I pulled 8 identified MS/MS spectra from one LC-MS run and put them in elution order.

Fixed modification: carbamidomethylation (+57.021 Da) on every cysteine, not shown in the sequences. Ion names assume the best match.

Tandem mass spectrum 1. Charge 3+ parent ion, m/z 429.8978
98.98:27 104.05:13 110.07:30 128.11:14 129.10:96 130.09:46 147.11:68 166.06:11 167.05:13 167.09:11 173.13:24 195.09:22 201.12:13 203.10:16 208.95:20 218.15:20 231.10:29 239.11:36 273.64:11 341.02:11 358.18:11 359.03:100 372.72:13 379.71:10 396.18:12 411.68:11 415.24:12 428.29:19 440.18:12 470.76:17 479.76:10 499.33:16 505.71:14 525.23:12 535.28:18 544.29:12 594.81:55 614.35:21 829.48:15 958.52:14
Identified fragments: 129.10 y1-H2O, 147.11 y1, 594.81 y11++, 130.09 y1-NH3, 231.10 internal TE, 173.13 a2, 614.35 y6, 218.15 y2, 428.29 y4, 535.28 y10-H2O++, 470.76 y9-H2O++, 203.10 internal TE-CO, 499.33 y5, 829.48 y8, 958.52 y9, 201.12 b2, 415.24 y8++, 544.29 y10++, 479.76 y9++
First choice: VTEESKDAPLAK (prob. 0.99)
Precursor mass error: -0.2 ppm

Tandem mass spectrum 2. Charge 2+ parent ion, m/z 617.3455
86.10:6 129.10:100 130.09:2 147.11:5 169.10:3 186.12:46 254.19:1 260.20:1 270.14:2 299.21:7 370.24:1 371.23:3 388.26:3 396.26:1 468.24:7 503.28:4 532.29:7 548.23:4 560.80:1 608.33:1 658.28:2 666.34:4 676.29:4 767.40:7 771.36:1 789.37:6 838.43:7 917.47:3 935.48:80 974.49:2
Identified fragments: 129.10 y1-H2O, 935.48 y8, 186.12 internal GK, 838.43 y7, 468.24 y8++, 299.21 b3, 767.40 y6, 532.29 y9++, 86.10 immonium L/I, 147.11 y1, 676.29 internal PATYDQ, 503.28 y4, 548.23 internal PATYD, 666.34 y5, 371.23 y3-NH3, 388.26 y3, 169.10 internal PA, 917.47 y8-H2O, 130.09 y1-NH3, 974.49 b9, 270.14 internal PAT, 396.26 b4, 260.20 y2, 560.80 y10++, 608.33 prec-H2O++, 370.24 y3-H2O
First choice: LGKPATYDQIK (prob. 0.99)
Precursor mass error: -0.0 ppm

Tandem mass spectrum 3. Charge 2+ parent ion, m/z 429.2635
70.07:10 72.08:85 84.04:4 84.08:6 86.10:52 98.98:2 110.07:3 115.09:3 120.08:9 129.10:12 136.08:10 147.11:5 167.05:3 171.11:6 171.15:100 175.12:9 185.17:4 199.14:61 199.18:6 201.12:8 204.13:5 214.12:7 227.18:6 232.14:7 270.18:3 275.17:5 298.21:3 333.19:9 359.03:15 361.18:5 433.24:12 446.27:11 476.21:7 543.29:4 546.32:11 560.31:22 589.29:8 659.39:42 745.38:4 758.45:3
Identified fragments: 171.15 a2, 72.08 immonium V, 199.14 b2, 86.10 immonium L/I, 659.39 y6, 560.31 y5, 446.27 y4, 175.12 y1, 333.19 y3, 214.12 internal VN, 232.14 y2, 543.29 y5-NH3, 758.45 y7, 298.21 b3
First choice: VVVNLTGR (prob. 0.99)
Precursor mass error: -0.7 ppm

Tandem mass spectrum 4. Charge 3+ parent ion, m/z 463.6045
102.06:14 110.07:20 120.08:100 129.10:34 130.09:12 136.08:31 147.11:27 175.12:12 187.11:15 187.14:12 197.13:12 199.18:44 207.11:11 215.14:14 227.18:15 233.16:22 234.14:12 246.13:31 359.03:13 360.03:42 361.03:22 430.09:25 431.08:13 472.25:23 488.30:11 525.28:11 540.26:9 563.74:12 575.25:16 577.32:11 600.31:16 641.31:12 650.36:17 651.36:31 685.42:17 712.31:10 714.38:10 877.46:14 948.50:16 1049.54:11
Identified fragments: 199.18 a2, 129.10 y1-H2O, 147.11 y1, 948.50 y9, 227.18 b2, 102.06 immonium E, 877.46 y8, 130.09 y1-NH3, 525.28 y10++, 1049.54 y10
First choice: IIITAGSLEESKK (prob. 0.90)
Precursor mass error: -0.4 ppm
Probable co-eluting peptide: RVSEQFTAM[+15.9949]FR [z=3] - 175.12 y1, 472.25 b4, 540.26 y4, 600.31 b5, 641.31 y5

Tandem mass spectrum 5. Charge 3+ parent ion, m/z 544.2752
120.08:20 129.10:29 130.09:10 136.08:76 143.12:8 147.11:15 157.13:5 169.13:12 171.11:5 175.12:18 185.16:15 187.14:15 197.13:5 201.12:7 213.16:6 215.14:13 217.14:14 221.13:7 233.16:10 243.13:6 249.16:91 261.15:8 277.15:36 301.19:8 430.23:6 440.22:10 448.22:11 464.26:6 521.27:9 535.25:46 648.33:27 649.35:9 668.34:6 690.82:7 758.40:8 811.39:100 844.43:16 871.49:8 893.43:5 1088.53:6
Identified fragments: 175.12 y1, 844.43 b8, 201.12 b2, 1088.53 y10
First choice: LSNDIVAMISPEGER (prob. 0.90)
Precursor mass error: +0.3 ppm
Probable co-eluting peptide: YIYLSGTDR [z=2] - 277.15 b2, 440.22 b3, 448.22 y4, 535.25 y5, 648.33 y6, 811.39 y7

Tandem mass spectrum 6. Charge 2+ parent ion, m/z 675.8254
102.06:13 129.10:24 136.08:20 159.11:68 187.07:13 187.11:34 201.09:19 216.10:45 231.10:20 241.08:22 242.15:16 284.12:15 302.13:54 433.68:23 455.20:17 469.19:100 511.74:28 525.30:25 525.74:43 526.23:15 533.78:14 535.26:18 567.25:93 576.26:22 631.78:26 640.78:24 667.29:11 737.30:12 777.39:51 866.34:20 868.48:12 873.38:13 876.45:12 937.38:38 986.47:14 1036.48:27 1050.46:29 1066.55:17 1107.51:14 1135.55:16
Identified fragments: 777.39 y6, 216.10 b2, 1036.48 y8, 136.08 immonium Y, 1135.55 y9, 876.45 y7
First choice: SQVCVPNDLYR (prob. 0.90)
Precursor mass error: -2.6 ppm

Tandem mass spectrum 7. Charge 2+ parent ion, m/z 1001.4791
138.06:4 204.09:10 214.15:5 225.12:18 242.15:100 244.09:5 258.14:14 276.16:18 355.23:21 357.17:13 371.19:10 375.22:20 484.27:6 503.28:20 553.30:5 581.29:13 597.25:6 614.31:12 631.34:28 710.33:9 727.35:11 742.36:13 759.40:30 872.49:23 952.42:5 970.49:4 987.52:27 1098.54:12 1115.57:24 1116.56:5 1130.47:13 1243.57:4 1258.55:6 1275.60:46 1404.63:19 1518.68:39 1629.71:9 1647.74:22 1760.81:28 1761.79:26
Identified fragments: 242.15 b2, 1275.60 y10, 1518.68 y12, 759.40 y6, 631.34 y5, 1760.81 y14, 987.52 y8, 1115.57 y9, 872.49 y7, 1647.74 y13, 355.23 b3, 503.28 y4, 375.22 y3, 1404.63 y11, 225.12 b2-NH3, 276.16 y2, 258.14 y2-H2O, 742.36 y6-NH3, 1130.47 b9, 357.17 internal LEN, 581.29 b5-NH3, 1098.54 y9-NH3, 614.31 y5-NH3, 727.35 b6, 371.19 internal QLE, 710.33 b6-NH3, 1629.71 y13-H2O, 484.27 b4, 1258.55 y10-NH3, 244.09 internal EN, 214.15 a2, 970.49 y8-NH3, 1243.57 b10
First choice: IQLENECQDLQQQVEK (prob. 0.99)
Precursor mass error: -1.8 ppm

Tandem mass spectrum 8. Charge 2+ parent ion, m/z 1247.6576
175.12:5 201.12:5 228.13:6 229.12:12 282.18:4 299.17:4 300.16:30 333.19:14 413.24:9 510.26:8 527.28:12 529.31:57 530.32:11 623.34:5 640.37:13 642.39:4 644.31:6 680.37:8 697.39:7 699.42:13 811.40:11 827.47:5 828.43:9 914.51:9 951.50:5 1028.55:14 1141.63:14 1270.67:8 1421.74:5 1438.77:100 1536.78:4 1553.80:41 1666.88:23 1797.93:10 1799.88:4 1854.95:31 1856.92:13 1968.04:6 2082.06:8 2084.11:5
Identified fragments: 1438.77 y14, 529.31 y5, 1553.80 y15, 1854.95 y18, 300.16 b3, 1666.88 y16, 1141.63 y11, 1028.55 y10, 333.19 y3, 640.37 b6, 699.42 y7, 229.12 b2, 527.28 b5, 811.40 b8-NH3, 1797.93 y17, 914.51 y9, 413.24 b4, 828.43 b8, 510.26 b5-NH3, 2082.06 y20, 680.37 b7-NH3, 1270.67 y12, 697.39 b7, 228.13 internal IN, 1968.04 y19, 1421.74 y14-NH3, 623.34 b6-NH3, 201.12 a2, 827.47 y8, 175.12 y1, 299.17 internal AIN, 642.39 y6, 1536.78 y15-NH3
First choice: DLAINLGMLDPAELNSQGLPVSAR (prob. 0.99)
Precursor mass error: +4.4 ppm

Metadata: The sample was taken from Nasonia vitripennis. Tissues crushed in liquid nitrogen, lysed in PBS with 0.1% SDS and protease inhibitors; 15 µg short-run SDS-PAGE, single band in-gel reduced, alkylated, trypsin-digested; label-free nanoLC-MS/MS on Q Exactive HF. Digestion enzyme: trypsin. The data come from Q Exactive HF.